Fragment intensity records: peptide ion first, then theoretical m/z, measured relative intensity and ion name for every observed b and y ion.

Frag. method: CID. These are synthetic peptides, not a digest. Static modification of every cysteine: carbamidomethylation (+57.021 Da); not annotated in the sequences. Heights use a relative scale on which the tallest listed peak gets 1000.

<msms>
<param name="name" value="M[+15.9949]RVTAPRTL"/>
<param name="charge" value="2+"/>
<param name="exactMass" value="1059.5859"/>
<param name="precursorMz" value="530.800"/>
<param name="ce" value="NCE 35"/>
<masses>233.150 279.174 288.152 304.144 379.232 389.251 403.212 414.729 457.283 465.253 486.303 504.260 557.341 575.297 658.388 672.350 757.457 828.451 913.558 929.499</masses>
<heights>232 8 22 61 4 40 19 1000 281 782 261 209 113 182 249 49 330 412 2 107</heights>
<annotation>"y2" "y5 2+" "b5 2+" "b2" "y7 2+" "y3" "b3" "b7 2+" "y8 2+" "b8 2+" "y4" "b4" "y5" "b5" "y6" "b6" "y7" "b7" "y8" "b8"</annotation>
</msms>

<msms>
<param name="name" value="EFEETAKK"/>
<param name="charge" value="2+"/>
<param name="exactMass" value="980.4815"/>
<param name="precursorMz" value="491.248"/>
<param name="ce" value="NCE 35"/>
<masses>147.113 224.150 275.208 277.118 346.245 353.193 406.161 418.195 426.727 447.293 535.203 576.335 636.251 705.378 707.288 835.383 852.446</masses>
<heights>217 19 258 180 445 135 151 796 565 1000 98 500 257 765 477 364 73</heights>
<annotation>"y1" "y4 2+" "y2" "b2" "y3" "y6 2+" "b3" "b7 2+" "y7 2+" "y4" "b4" "y5" "b5" "y6" "b6" "b7" "y7"</annotation>
</msms>

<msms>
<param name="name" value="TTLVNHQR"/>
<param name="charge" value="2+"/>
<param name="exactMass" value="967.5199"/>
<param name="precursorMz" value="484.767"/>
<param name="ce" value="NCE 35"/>
<masses>175.119 203.103 303.178 316.187 327.178 383.720 415.255 434.243 440.236 529.298 554.279 653.348 666.357 766.432 794.416</masses>
<heights>238 137 311 159 124 1000 130 421 562 57 672 729 201 393 111</heights>
<annotation>"y1" "b2" "y2" "b3" "y5 2+" "y6 2+" "b4" "y7 2+" "y3" "b5" "y4" "y5" "b6" "y6" "b7"</annotation>
</msms>

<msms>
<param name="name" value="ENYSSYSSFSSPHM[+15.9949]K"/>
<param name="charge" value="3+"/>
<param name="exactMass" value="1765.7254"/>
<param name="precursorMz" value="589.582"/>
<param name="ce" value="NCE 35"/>
<masses>216.107 244.093 264.634 294.148 308.150 351.666 407.156 425.200 431.207 468.716 494.188 512.232 528.260 581.220 593.763 615.292 637.280 680.796 702.324 737.299 762.327 810.817 819.349 831.316 849.392 918.348 936.424 1023.456 1065.416</masses>
<heights>6 17 9 16 13 14 20 34 51 38 10 260 67 91 67 13 748 1000 25 7 421 22 20 14 7 6 13 6 1</heights>
<annotation>"y3 2+" "b2" "y4 2+" "y2" "y5 2+" "y6 2+" "b3" "y7 2+" "y3" "y8 2+" "b4" "y9 2+" "y4" "b5" "y10 2+" "y5" "y11 2+" "y12 2+" "y6" "b13 2+" "y13 2+" "b14 2+" "y14 2+" "b7" "y7" "b8" "y8" "y9" "b9"</annotation>
</msms>

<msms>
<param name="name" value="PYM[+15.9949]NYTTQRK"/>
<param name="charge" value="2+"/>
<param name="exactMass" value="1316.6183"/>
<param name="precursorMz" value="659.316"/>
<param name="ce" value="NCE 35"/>
<masses>261.123 303.214 317.188 398.719 408.159 431.272 522.202 529.258 532.320 586.264 610.790 633.368 685.265 786.313 796.431 887.360 910.474 1015.419 1057.510 1171.520 1220.573</masses>
<heights>213 155 9 36 408 156 157 943 422 992 1000 892 236 99 344 42 791 54 512 138 76</heights>
<annotation>"b2" "y2" "y5 2+" "y6 2+" "b3" "y3" "b4" "y8 2+" "y4" "b9 2+" "y9 2+" "y5" "b5" "b6" "y6" "b7" "y7" "b8" "y8" "b9" "y9"</annotation>
</msms>

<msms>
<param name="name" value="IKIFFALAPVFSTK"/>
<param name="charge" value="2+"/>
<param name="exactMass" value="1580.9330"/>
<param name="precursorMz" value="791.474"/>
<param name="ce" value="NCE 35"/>
<masses>242.186 248.160 335.193 355.270 375.213 417.268 467.274 482.261 501.313 502.339 581.329 614.342 624.381 649.407 670.884 678.382 718.421 720.444 734.932 749.419 833.528 862.503 904.565 933.540 1001.618 1080.609 1100.687 1227.677 1247.755 1334.787 1340.761 1435.835</masses>
<heights>79 9 53 125 15 162 11 99 25 142 36 35 22 271 37 959 100 443 265 1000 567 623 550 739 10 675 70 625 79 24 610 59</heights>
<annotation>"b2" "y2" "y3" "b3" "y7 2+" "b7 2+" "y9 2+" "y4" "b9 2+" "b4" "y5" "y11 2+" "b11 2+" "b5" "y12 2+" "y6" "b13 2+" "b6" "y13 2+" "y7" "b7" "y8" "b8" "y9" "b9" "y10" "b10" "y11" "b11" "b12" "y12" "b13"</annotation>
</msms>

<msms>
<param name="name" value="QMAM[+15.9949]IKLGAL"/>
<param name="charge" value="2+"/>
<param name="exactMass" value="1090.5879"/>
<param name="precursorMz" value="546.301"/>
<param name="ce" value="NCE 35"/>
<masses>203.139 251.173 260.106 260.160 331.143 360.183 373.245 381.233 416.725 416.752 445.235 478.179 480.754 482.272 501.340 591.263 614.424 719.358 761.459 832.442 832.496 889.463 960.501 963.537</masses>
<heights>50 3 100 100 49 12 132 68 180 180 17 35 258 52 1000 101 484 22 75 237 237 14 27 7</heights>
<annotation>"y2" "y5 2+" "b2" "y3" "b3" "b6 2+" "y4" "y7 2+" "b7 2+" "y8 2+" "b8 2+" "b4" "b9 2+" "y9 2+" "y5" "b5" "y6" "b6" "y7" "b7" "y8" "b8" "b9" "y9"</annotation>
</msms>

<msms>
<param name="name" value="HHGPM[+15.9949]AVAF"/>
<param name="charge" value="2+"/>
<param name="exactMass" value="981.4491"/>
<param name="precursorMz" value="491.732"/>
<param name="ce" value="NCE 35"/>
<masses>166.086 215.103 237.123 275.125 288.621 324.140 332.147 336.192 373.674 407.229 409.192 423.202 429.199 554.264 576.235 647.272 651.317 708.339 746.340 817.377 845.397</masses>
<heights>69 1 142 27 9 74 4 8 492 6 1000 2 2 1 19 41 4 16 256 78 1</heights>
<annotation>"y1" "b4 2+" "y2" "b2" "b5 2+" "b6 2+" "b3" "y3" "b7 2+" "y4" "b8 2+" "y8 2+" "b4" "y5" "b5" "b6" "y6" "y7" "b7" "b8" "y8"</annotation>
</msms>

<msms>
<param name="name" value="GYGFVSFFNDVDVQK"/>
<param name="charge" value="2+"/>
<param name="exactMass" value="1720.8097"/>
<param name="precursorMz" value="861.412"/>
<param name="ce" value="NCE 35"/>
<masses>275.171 278.114 374.240 409.206 425.182 489.267 524.250 556.275 588.335 611.282 649.325 703.362 722.859 751.370 758.351 817.405 832.901 905.419 964.473 1019.462 1111.542 1134.489 1198.574 1233.557 1297.642 1348.584 1444.711 1447.653 1501.732 1575.711</masses>
<heights>36 21 44 1 67 195 184 4 58 58 24 103 34 63 87 286 22 54 479 27 314 42 1000 85 293 76 6 88 12 66</heights>
<annotation>"y2" "b3" "y3" "y7 2+" "b4" "y4" "b5" "y9 2+" "y5" "b6" "y11 2+" "y6" "y12 2+" "y13 2+" "b7" "y7" "y14 2+" "b8" "y8" "b9" "y9" "b10" "y10" "b11" "y11" "b12" "y12" "b13" "y13" "b14"</annotation>
</msms>

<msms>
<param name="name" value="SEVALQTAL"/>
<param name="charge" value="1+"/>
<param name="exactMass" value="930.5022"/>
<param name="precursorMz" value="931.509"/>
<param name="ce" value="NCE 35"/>
<masses>304.187 316.150 387.187 432.245 500.271 545.329 616.366 628.330 715.435 729.378 800.415 844.477</masses>
<heights>2 20 29 66 97 47 27 154 37 298 1000 1</heights>
<annotation>"y3" "b3" "b4" "y4" "b5" "y5" "y6" "b6" "y7" "b7" "b8" "y8"</annotation>
</msms>

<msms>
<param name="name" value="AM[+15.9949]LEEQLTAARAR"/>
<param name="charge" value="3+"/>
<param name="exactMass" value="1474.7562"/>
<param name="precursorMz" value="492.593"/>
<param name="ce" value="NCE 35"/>
<masses>175.119 219.080 237.151 246.156 272.669 323.193 332.164 379.735 402.257 443.764 461.206 473.294 508.286 544.331 572.807 590.249 615.811 629.349 645.379 651.330 702.867 718.308 758.463 831.392 886.522 932.439 1003.477</masses>
<heights>6 76 1 2 6 13 25 11 1 26 18 15 65 2 163 5 6 1000 9 6 19 1 3 1 1 1 1</heights>
<annotation>"y1" "b2" "y4 2+" "y2" "y5 2+" "y6 2+" "b3" "y7 2+" "y3" "y8 2+" "b4" "y4" "y9 2+" "y5" "y10 2+" "b5" "b11 2+" "y11 2+" "y6" "b12 2+" "y12 2+" "b6" "y7" "b7" "y8" "b8" "b9"</annotation>
</msms>

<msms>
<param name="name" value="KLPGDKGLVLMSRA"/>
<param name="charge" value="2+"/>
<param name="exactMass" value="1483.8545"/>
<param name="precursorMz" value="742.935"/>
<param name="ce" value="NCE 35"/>
<masses>242.186 246.156 333.188 339.239 395.236 396.261 405.248 464.229 487.794 511.287 511.324 545.308 573.819 577.313 620.360 622.345 639.382 676.381 678.887 696.404 698.411 789.465 809.488 846.487 908.556 974.582 1021.640 1089.609 1146.630 1152.681 1239.713 1243.683 1356.767</masses>
<heights>7 10 12 2 3 4 2 23 27 58 58 19 28 93 8 1000 27 63 304 15 158 31 11 143 20 130 18 13 22 10 17 131 22</heights>
<annotation>"b2" "y2" "y3" "b3" "y7 2+" "b4" "b8 2+" "y4" "y9 2+" "b5" "b10 2+" "y10 2+" "y11 2+" "y5" "b12 2+" "y12 2+" "b6" "y6" "y13 2+" "b7" "b13 2+" "y7" "b8" "y8" "b9" "y9" "b10" "y10" "y11" "b11" "b12" "y12" "y13"</annotation>
</msms>